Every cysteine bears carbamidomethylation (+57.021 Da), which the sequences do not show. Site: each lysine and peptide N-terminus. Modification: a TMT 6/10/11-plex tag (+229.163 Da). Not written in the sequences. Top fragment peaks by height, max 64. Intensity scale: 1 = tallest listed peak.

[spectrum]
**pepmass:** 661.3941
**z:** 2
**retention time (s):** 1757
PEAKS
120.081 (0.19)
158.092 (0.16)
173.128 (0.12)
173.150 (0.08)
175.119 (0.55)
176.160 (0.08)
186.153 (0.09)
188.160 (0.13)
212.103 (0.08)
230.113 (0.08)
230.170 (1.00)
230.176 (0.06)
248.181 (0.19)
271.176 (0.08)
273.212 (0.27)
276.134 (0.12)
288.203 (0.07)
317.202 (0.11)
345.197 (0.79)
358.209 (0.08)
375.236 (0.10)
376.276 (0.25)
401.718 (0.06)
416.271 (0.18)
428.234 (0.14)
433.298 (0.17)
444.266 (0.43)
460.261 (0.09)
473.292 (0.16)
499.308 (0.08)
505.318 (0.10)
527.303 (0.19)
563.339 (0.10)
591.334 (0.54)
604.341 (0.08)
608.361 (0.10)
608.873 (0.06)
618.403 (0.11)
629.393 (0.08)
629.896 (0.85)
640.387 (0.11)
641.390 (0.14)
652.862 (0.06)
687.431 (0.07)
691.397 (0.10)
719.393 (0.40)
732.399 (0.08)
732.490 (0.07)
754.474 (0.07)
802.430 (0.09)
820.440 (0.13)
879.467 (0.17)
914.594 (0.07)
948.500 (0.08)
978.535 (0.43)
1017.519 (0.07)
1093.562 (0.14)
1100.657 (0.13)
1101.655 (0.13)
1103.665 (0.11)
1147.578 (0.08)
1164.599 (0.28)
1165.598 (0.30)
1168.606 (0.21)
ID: DM[Oxidation]VILEK
Confidence in the match: 65%
Runners-up: DM[Oxidation]VLLEK - 15%; DVM[Oxidation]ILEK - 10%
Precursor neutral mass: 1320.774 Da
Fragment assignments (first sequence):
* 376.276 = y1+ +K
* 505.318 = y2+ +E
* 618.403 = y3+ +L
* 345.197 = b1+ +D
* 428.234 = b2-CH4SO+
* 527.303 = b3-CH4SO+
* 640.387 = b4-CH4SO+
* 317.202 = a1+
* 629.393 = p-CH4SO++
* 230.170 = tag ion

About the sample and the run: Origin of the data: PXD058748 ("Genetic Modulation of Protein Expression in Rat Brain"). The material is from Rattus norvegicus. The sample: material: whole brain. Proteins were cut into peptides with trypsin. The fragmentation method was HCD, and the measurements were made on Orbitrap Fusion.